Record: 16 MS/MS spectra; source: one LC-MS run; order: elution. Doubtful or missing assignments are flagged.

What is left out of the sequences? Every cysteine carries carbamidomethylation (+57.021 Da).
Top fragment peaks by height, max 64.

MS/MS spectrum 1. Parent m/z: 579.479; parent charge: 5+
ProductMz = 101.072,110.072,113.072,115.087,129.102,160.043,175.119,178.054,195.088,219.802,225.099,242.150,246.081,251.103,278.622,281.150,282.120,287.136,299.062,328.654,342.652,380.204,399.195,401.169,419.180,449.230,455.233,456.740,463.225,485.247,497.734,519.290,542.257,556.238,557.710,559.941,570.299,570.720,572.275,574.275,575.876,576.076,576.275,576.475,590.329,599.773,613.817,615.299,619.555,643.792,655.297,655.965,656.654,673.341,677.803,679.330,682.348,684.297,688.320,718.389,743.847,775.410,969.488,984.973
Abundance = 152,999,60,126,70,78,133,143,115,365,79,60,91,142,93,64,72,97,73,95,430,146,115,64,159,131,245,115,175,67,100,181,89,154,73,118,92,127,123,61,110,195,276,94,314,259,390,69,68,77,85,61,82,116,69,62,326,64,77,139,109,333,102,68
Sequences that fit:
- HGSHHQLQSADSSRHSGIGHGQASSAVR selected as M+2, likely, 75%
- HGSHHQLQ(deam)SADSSRHSGIGHGQASSAVR selected as M+1, long shot, 15%
Protein's organism: Homo sapiens
Peaks accounted for, taking the likeliest candidate:
101.07  imm Q
110.07  imm H
175.12  y1
195.09  b2
225.10  internal SH
242.15  internal QL
278.62  b5^2
282.12  b3
287.14  internal QSA
342.65  b6^2
399.20  b7^2
401.17  b4-H2O
419.18  b4
455.23  y14^3
456.74  y9^2
463.23  b8^2
485.25  y10^2
497.73  b9-H2O^2
519.29  y5
542.26  b10^2
556.24  b5
570.30  y12^2
590.33  y6
599.77  b11^2
613.82  y13^2
673.34  y14-H2O^2
677.80  b13-H2O^2
682.35  y14^2
684.30  b6
718.39  y7
775.41  y8
969.49  y10

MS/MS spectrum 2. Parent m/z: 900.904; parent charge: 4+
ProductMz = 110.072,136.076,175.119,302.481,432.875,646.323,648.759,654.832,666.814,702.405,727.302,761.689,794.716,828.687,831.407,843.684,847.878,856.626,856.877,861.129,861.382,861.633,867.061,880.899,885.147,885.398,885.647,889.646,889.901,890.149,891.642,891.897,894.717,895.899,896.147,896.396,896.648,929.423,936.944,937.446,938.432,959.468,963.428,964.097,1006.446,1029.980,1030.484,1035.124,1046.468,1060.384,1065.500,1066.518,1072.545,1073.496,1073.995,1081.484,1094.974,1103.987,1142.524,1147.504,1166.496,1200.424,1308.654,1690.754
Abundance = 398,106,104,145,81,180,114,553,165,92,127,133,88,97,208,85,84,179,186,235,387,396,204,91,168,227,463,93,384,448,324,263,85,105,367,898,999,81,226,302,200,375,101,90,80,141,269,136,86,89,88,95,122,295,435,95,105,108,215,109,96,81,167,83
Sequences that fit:
- RGSGHSESSDSEVHSWGSHTHSGHIQGQAGSQQR selected as M+3, very likely, 90%
PTMs: none; Calculated mass: 3596.5874 Da; Protein's organism: Homo sapiens
Peaks accounted for:
110.07  imm H
175.12  y1
646.32  y6
761.69  y21^3
794.72  y22^3
831.41  y8
861.13  y33^4
861.38  y33^4 M+1
861.63  y33^4 M+2
885.40  b9
895.90  precursor-NH3^4
896.15  precursor-NH3^4 M+1
896.40  precursor-NH3^4 M+2
896.65  precursor-NH3^4 M+3
936.94  y18^2
937.45  y18^2 M+1
959.47  y9
1029.98  y19^2
1030.48  y19^2 M+1
1035.12  y29^3
1072.55  y10
1073.50  y20^2
1074.00  y20^2 M+1
1166.50  b22^2

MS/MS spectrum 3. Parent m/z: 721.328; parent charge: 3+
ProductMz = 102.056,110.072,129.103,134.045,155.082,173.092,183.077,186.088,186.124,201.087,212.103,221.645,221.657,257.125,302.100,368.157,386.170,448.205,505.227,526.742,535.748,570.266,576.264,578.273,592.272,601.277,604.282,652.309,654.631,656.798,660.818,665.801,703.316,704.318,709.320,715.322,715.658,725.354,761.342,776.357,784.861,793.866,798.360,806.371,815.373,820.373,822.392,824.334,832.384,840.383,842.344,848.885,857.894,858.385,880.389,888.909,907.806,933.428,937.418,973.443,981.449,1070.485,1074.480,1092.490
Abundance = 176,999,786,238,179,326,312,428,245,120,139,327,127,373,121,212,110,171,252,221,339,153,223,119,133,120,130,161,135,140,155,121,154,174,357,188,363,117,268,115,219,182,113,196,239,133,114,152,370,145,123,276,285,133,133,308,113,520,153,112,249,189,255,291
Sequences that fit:
- EAGQFGHDIHHTAGQAGKEGD, near certain, 99%
PTMs: none; Calculated mass: 2160.9573 Da; Protein's organism: Homo sapiens; Specificity: one end was not made by the enzyme
Peaks accounted for:
102.06  a1
110.07  imm H
134.05  y1
173.09  a2
183.08  b2-H2O
186.09  internal GQ
186.12  internal GK
201.09  b2
257.13  internal AGQ
302.10  y3-H2O
368.16  b4-H2O
386.17  b4
448.21  y4
505.23  y5
526.74  y11-H2O^2
535.75  y11^2
576.26  y6
604.28  y12^2
652.31  y13-NH3^2
654.63  y19^3
656.80  b12-H2O^2
660.82  y13^2
665.80  b12^2
704.32  y7
709.32  y14-H2O^2
715.32  precursor-H2O^3
715.66  precursor-NH3^3
761.34  y8
784.86  b15-H2O^2
793.87  b15^2
806.37  y16-H2O^2
815.37  y16^2
820.37  b16-H2O^2
824.33  b8-H2O
832.38  y9
842.34  b8
848.89  b17-H2O^2
857.89  b17^2
880.39  y17-NH3^2
888.91  y17^2
933.43  y10
937.42  b9-H2O
981.45  y19^2
1070.49  y11
1074.48  b10-H2O
1092.49  b10

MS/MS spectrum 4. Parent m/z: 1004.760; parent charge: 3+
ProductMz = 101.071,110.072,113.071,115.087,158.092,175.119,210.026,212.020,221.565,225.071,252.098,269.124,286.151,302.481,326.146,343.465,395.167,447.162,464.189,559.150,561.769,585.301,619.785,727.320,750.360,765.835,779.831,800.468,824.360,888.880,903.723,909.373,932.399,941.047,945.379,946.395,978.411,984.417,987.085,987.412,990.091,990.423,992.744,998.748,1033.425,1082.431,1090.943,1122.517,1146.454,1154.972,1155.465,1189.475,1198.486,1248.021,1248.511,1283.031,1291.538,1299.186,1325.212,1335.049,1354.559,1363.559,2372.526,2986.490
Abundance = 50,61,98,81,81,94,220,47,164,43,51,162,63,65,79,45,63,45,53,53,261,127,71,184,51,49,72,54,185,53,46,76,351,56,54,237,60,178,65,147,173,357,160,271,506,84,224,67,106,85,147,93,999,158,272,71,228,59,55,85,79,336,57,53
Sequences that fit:
- RQ(deam)GSSVSQDSDSEGHSEDSERWSGSASR selected as M+1, very likely, 90%
PTMs: deamidation on Q2; Calculated mass: 3010.2521 Da; Protein's organism: Homo sapiens
Peaks accounted for:
101.07  imm Q
110.07  imm H
158.09  y1-NH3
175.12  y1
269.12  b2-NH3
286.15  b2
326.15  b3-NH3
561.77  y10^2
727.32  y13^2
750.36  y7
779.83  b15^2
824.36  y15^2
888.88  y16^2
909.37  y26^3
932.40  y17^2
945.38  b18^2
998.75  precursor-NH3^3
1033.43  y19^2
1082.43  y20-NH3^2
1090.94  y20^2
1122.52  y10
1146.45  y21-NH3^2
1154.97  y21^2
1155.47  y21^2 M+1
1189.48  y22-H2O^2
1198.49  y22^2
1248.02  y23^2
1283.03  y24-NH3^2
1291.54  y24^2
1335.05  y25^2
1354.56  y26-H2O^2
1363.56  y26^2

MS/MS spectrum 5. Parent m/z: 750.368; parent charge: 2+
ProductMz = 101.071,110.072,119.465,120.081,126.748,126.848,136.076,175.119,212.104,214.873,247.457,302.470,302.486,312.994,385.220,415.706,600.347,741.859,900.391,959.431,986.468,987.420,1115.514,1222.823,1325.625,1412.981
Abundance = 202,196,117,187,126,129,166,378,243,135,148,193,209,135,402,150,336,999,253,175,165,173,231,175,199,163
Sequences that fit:
- RLDQ(deam)CPESPLQR, very likely, 85%
PTMs: deamidation on Q4; Calculated mass: 1498.7198 Da; Protein's organism: Homo sapiens
Peaks accounted for:
101.07  imm Q
175.12  y1
385.22  b3
600.35  y5
741.86  precursor-NH3^2
900.39  b7
959.43  a8
986.47  y8
987.42  b8
1115.51  y9
1325.63  b11

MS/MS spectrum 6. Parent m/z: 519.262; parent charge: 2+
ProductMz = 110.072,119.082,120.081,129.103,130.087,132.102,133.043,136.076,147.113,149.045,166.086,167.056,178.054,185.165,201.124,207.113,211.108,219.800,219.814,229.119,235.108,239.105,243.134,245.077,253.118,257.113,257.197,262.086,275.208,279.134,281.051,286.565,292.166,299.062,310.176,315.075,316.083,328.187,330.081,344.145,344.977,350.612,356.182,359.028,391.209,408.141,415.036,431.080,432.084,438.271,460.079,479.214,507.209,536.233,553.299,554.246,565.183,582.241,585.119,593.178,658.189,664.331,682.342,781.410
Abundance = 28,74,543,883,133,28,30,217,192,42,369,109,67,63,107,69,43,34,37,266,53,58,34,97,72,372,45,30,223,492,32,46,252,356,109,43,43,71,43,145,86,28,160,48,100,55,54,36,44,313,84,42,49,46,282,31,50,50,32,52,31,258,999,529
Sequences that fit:
- (fo)-EVVEDYKK, likely, 80%
Peaks accounted for:
129.10  y1-H2O
130.09  y1-NH3
136.08  imm Y
147.11  y1
229.12  a2
239.11  b2-H2O
245.08  internal ED
257.11  b2
257.20  y2-H2O
275.21  y2
292.17  internal YK
328.19  a3
344.15  internal VED
356.18  b3
391.21  y6^2
408.14  internal EDY
438.27  y3
507.21  internal VEDY
536.23  internal EDYK
553.30  y4
582.24  b5-H2O
664.33  y5-H2O
682.34  y5
781.41  y6

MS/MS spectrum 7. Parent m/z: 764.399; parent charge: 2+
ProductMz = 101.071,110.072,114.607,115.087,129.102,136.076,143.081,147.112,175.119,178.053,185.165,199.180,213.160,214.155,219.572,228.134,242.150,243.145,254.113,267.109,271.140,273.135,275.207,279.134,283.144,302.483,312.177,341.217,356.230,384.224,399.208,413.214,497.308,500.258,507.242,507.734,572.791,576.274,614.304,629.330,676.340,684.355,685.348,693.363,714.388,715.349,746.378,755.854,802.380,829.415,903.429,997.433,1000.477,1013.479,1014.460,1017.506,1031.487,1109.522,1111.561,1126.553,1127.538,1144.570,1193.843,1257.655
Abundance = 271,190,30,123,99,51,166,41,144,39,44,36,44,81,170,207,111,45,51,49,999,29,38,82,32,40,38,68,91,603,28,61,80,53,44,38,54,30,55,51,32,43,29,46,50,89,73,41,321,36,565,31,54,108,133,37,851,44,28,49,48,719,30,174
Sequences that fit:
- (carb)-VQIIQTSTNTSHR, very likely, 85%
PTMs: carbamylation on the N-terminus; Calculated mass: 1526.7801 Da; Protein's organism: Homo sapiens
Peaks accounted for:
101.07  imm Q
110.07  imm H
115.09  a1
143.08  b1
175.12  y1
214.16  internal QI-CO
242.15  internal QI
243.15  a2
254.11  b2-NH3
271.14  b2
312.18  y2
356.23  a3
384.22  b3
399.21  y3
497.31  b4
500.26  y4
507.24  y9-H2O^2
507.73  y9-NH3^2
572.79  y10^2
614.30  y5
629.33  y11^2
684.36  y12-H2O^2
693.36  y12^2
715.35  y6
802.38  y7
903.43  y8
1013.48  y9-H2O
1014.46  y9-NH3
1031.49  y9
1126.55  y10-H2O
1127.54  y10-NH3
1144.57  y10
1257.66  y11

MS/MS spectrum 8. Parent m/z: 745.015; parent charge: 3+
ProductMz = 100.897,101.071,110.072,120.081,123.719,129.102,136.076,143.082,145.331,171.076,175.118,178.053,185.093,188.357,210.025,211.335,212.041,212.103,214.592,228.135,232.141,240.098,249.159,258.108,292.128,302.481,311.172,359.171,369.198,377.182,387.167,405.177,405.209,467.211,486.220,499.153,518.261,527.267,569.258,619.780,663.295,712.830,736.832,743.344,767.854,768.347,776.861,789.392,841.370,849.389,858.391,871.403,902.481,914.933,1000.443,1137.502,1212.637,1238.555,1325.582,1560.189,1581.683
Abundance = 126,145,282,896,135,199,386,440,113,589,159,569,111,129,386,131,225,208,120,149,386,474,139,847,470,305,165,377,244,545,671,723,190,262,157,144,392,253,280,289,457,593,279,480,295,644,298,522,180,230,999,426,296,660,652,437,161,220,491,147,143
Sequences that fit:
- (+26)-SGSFIYQVSTHEQSESAHGR, toss-up, 45%
- (+26)-SGSFLYQVSTHEQSESAHGR, toss-up, 45%
Peaks accounted for, taking the likeliest candidate:
101.07  imm Q
110.07  imm H
120.08  imm F
136.08  imm Y
143.08  a2
171.08  b2
175.12  y1
228.14  internal QV
232.14  y2
240.10  b3-H2O
258.11  b3
292.13  internal YQ
369.20  y3
377.18  a4
387.17  b4-H2O
405.18  b4
518.26  b5
527.27  y5
569.26  y10^2
619.78  y11^2
663.30  y12^2
712.83  y13^2
743.34  y7
767.85  y14-H2O^2
768.35  y14-NH3^2
776.86  y14^2
849.39  y15-H2O^2
858.39  y15^2
871.40  y8
914.93  y16^2
1000.44  y9
1137.50  y10
1238.56  y11
1325.58  y12

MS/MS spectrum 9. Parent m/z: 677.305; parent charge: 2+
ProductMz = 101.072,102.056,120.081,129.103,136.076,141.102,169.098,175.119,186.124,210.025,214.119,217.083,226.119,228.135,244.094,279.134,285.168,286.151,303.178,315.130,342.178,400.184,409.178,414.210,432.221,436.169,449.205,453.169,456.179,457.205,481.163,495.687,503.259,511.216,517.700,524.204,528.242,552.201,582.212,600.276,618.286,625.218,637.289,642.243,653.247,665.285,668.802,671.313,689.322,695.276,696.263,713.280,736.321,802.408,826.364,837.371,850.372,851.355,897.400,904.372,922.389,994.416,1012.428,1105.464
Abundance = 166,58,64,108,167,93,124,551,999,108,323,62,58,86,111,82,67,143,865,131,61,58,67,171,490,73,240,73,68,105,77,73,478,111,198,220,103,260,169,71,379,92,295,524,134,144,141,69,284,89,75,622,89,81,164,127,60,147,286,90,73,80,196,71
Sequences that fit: unknown

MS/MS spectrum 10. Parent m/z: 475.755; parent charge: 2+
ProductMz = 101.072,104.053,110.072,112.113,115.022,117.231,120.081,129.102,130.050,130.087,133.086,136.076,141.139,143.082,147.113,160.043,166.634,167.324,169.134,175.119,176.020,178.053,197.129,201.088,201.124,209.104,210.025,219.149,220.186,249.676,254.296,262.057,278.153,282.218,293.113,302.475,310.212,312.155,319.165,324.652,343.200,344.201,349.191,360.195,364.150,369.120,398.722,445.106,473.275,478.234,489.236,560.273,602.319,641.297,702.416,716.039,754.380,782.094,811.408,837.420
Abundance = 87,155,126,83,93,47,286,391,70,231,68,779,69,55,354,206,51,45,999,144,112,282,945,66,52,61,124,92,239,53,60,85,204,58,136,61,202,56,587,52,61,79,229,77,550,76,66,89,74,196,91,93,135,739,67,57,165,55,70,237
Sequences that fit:
- (+26)-LGIYEAMK, very likely, 85%
PTMs: an acetaldehyde adduct on the N-terminus; Calculated mass: 949.4943 Da; Protein's organism: Homo sapiens
Peaks accounted for:
104.05  imm M
112.11  a1
129.10  y1-H2O
130.09  y1-NH3
136.08  imm Y
147.11  y1
169.13  a2
197.13  b2
201.09  internal EA
278.15  y2
282.22  a3
293.11  internal YE
310.21  b3
349.19  y3
364.15  internal YEA
473.28  b4
478.23  y4
602.32  b5
641.30  y5
754.38  y6
811.41  y7

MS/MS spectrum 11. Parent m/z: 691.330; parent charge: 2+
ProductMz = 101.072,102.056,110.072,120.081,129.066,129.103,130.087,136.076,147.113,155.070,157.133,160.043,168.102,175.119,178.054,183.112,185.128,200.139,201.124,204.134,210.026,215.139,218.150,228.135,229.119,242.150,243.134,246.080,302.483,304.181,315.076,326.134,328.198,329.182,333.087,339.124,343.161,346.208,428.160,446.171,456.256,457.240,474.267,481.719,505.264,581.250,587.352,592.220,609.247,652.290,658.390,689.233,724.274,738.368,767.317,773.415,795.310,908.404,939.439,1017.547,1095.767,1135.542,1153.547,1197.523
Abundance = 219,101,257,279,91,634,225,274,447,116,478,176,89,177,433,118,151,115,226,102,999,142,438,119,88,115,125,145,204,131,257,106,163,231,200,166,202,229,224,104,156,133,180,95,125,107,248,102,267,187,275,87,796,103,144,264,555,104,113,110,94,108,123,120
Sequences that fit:
- LNDLEDALQQAK, carrying an aluminium ion in place of three protons (+23.958 Da) at an undetermined site, very likely, 90%
Protein's organism: Homo sapiens
Peaks accounted for:
101.07  imm Q
129.10  y1-H2O
130.09  y1-NH3
147.11  y1
200.14  a2
201.12  y2-NH3
218.15  y2
228.14  b2
326.13  b3-NH3
328.20  y3-H2O
329.18  y3-NH3
343.16  b3
346.21  y3
456.26  y4-H2O
457.24  y4-NH3
474.27  y4
581.25  a5
587.35  y5
592.22  b5-NH3
609.25  b5
658.39  y6
724.27  b6
767.32  a7
773.42  y7
795.31  b7

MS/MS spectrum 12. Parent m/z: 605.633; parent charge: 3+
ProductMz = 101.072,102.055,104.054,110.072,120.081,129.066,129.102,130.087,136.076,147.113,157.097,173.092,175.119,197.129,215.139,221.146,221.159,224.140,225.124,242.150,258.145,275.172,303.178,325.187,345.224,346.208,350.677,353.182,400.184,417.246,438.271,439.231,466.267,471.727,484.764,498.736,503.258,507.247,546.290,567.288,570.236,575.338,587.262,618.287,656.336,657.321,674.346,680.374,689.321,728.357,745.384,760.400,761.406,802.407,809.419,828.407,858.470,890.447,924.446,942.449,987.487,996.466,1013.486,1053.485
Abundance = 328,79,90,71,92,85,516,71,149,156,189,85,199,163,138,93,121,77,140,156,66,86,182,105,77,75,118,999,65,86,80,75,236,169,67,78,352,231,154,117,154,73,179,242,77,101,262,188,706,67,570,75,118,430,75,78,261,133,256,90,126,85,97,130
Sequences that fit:
- (fo)-KQCANLQAAIADAEQR, toss-up, 40%
Peaks accounted for:
101.07  imm Q
102.06  imm E
129.10  a1
157.10  b1
175.12  y1
303.18  y2
471.73  b8^2
498.74  b9-NH3^2
503.26  y4
507.25  b9^2
618.29  y5
689.32  y6
802.41  y7
924.45  b8-H2O
942.45  b8
996.47  b9-NH3
1013.49  b9

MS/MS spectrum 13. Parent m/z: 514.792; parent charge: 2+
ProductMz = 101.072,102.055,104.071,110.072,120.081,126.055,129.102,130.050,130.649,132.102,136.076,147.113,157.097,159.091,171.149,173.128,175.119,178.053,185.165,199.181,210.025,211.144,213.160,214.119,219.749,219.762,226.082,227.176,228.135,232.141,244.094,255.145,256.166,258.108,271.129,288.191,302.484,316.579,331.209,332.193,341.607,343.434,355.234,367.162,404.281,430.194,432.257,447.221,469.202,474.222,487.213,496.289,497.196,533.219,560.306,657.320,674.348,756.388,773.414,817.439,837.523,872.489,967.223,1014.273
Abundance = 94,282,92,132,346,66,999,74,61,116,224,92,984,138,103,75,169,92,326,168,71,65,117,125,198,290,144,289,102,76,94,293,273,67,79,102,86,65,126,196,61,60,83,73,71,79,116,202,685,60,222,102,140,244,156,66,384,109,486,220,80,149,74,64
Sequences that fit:
- (carb)-LVVNIDNAK, very likely, 90%
PTMs: carbamylation on the N-terminus; Calculated mass: 1027.5662 Da; Protein's organism: Homo sapiens
Peaks accounted for:
129.10  a1
147.11  y1
157.10  b1
256.17  b2
332.19  y3
355.23  b3
430.19  y4-NH3
447.22  y4
560.31  y5
657.32  y6-NH3
674.35  y6
756.39  y7-NH3
773.41  y7
872.49  y8

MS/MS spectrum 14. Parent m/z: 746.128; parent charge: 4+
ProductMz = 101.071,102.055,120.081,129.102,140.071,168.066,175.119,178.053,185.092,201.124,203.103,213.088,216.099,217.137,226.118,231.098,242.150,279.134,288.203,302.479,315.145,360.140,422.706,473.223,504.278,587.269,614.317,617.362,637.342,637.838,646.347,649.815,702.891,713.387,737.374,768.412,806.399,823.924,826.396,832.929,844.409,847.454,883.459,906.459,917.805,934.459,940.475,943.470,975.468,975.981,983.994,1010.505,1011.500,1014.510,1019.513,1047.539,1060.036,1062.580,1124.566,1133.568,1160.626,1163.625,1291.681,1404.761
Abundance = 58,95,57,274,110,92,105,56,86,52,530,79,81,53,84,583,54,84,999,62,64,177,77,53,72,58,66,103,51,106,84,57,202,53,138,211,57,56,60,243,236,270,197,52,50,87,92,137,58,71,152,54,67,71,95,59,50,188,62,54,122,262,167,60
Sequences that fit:
- TEELNKEVASNTEMIQTSKTEITDLR selected as M+1, near certain, 99%
PTMs: none; Calculated mass: 2979.4707 Da; Protein's organism: Homo sapiens
Peaks accounted for:
101.07  imm Q
102.06  imm E
175.12  y1
203.10  a2
213.09  b2-H2O
216.10  internal NT
231.10  b2
242.15  internal IQ
288.20  y2
360.14  b3
422.71  b7^2
473.22  b4
504.28  y4
587.27  b5
617.36  y5
637.34  y11-H2O^2
637.84  y11-NH3^2
646.35  y11^2
649.82  b12-H2O^2
702.89  y12^2
768.41  y13^2
823.92  y14-H2O^2
832.93  y14^2
844.41  b7
847.45  y7
883.46  y15^2
940.48  y16^2
943.47  b8
975.47  y17-NH3^2
983.99  y17^2
1010.51  y18-H2O^2
1014.51  b9
1019.51  y18^2
1060.04  y19-H2O^2
1062.58  y9
1124.57  y20-H2O^2
1133.57  y20^2
1163.63  y10
1291.68  y11
1404.76  y12

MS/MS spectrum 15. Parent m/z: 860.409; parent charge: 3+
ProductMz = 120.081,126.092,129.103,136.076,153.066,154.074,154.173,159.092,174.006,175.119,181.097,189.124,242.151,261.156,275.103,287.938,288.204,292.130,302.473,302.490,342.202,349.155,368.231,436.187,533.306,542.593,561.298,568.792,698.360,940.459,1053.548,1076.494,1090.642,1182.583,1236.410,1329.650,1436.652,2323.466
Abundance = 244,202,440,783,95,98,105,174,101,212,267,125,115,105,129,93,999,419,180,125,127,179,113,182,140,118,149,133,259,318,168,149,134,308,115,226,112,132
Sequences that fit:
- YQKLGDEDNWFEINQHTGDLR selected as M+1, near certain, 99%
PTMs: none; Calculated mass: 2577.1884 Da; Protein's organism: Homo sapiens
Peaks accounted for:
120.08  imm F
136.08  imm Y
159.09  imm W
175.12  y1
275.10  b2-NH3
288.20  y2
292.13  b2
533.31  b4
561.30  y5
698.36  y6
940.46  y8
1053.55  y9
1182.58  y10
1329.65  y11

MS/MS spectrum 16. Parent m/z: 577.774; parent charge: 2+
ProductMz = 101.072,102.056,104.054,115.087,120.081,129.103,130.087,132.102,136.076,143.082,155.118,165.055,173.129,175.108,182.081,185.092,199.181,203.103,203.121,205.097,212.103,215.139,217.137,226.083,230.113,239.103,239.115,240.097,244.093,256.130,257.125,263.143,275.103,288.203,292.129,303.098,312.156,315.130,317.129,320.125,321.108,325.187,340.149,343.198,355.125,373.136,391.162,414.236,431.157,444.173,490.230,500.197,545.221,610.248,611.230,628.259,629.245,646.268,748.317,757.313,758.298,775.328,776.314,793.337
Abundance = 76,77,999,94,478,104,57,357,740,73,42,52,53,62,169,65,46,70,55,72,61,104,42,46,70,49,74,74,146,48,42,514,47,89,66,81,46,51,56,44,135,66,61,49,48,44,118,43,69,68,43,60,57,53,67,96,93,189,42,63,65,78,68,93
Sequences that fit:
- TTAENEFVML, near certain, 99%
PTMs: none; Calculated mass: 1153.5325 Da; Protein's organism: Homo sapiens; Specificity: one end was not made by the enzyme
Peaks accounted for:
102.06  imm E
104.05  imm M
120.08  imm F
132.10  y1
175.11  a2
185.09  b2-H2O
203.10  b2
226.08  internal EN-H2O
244.09  internal EN
256.13  b3-H2O
263.14  y2
315.13  internal AEN
355.13  internal ENE-H2O
373.14  internal ENE
391.16  internal NEF
444.17  internal AENE
490.23  internal NEFV
500.20  b5-NH3
628.26  b6-H2O
629.25  b6-NH3
646.27  b6
775.33  b7-H2O
776.31  b7-NH3
793.34  b7

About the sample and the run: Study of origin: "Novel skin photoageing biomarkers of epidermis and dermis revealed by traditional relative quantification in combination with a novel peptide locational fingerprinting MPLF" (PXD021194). organism=Homo sapiens. The study asks how chronic sun exposure (photoageing) changes the proteome of human skin epidermis and dermis. Full-thickness biopsies from photoexposed forearm and photoprotected buttock of aged healthy volunteers were separated into epidermis and dermis. The samples were analysed by label-free proteomics using MS1 abundance and peptide location fingerprinting. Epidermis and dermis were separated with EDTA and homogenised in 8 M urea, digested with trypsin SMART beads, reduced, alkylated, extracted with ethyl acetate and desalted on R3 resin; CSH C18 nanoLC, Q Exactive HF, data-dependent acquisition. Experimental condition: material: skin epidermis. Enzymatic digestion was performed using trypsin. Fragment ions were generated by HCD.